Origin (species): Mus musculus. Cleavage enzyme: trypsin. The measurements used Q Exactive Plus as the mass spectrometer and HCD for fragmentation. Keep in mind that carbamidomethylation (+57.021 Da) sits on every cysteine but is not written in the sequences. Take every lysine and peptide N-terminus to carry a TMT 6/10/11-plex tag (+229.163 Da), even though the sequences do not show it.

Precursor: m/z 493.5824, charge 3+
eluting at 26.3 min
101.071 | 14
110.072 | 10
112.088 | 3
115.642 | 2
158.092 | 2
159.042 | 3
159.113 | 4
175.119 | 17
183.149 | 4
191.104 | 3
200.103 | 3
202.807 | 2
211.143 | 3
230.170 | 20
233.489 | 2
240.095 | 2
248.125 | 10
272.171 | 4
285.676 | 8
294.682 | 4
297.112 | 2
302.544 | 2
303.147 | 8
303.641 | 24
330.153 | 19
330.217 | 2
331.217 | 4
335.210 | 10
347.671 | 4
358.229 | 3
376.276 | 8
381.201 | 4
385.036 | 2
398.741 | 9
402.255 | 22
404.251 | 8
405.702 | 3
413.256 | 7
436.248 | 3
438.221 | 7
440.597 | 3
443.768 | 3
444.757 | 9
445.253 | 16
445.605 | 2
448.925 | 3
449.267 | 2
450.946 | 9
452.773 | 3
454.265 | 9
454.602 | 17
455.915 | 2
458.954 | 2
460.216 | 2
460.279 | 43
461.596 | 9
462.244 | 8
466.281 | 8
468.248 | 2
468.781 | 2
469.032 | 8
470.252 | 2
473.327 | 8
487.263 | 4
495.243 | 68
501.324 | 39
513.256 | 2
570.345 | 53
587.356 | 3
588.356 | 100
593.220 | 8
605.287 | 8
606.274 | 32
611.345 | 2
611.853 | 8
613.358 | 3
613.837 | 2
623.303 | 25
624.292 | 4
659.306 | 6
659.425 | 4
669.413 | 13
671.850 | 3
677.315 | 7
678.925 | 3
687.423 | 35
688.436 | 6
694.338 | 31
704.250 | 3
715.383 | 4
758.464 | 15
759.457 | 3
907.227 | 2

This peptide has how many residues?
Residues: 12.

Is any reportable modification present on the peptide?
Yes, phosphorylation on S11.

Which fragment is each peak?
- 175.119: y1
- 240.095: y3^2
- 593.220: y5
- 297.112: y5^2
- 331.217: b1
- 402.255: b2
- 501.324: b3
- 588.356: b4
- 687.423: b5
- 758.464: b6
- 158.092: y1-NH3
- 381.201: y3-H3PO4
- 191.104: y3-H3PO4^2
- 438.221: y4-H3PO4
- 495.243: y5-H3PO4
- 248.125: y5-H3PO4^2
- 623.303: y6-H3PO4
- 704.250: y6-NH3
- 694.338: y7-H3PO4
- 347.671: y7-H3PO4^2
- 570.345: b4-H2O
- 669.413: b5-H2O
- 473.327: a3
- 659.425: a5
- 200.103: internal AQ
- 101.071: imm Q
- 110.072: imm H
- 112.088: imm R-NH3
- 230.170: tag ion

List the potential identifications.
TAVSVAQGGHS(+79.97)R
Assignment confidence: secure, 99%

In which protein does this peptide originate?
Pre-B-cell leukemia transcription factor 2 (Pbx2, O35984), residues 320 to 331.

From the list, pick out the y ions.
y1, y3 and y5.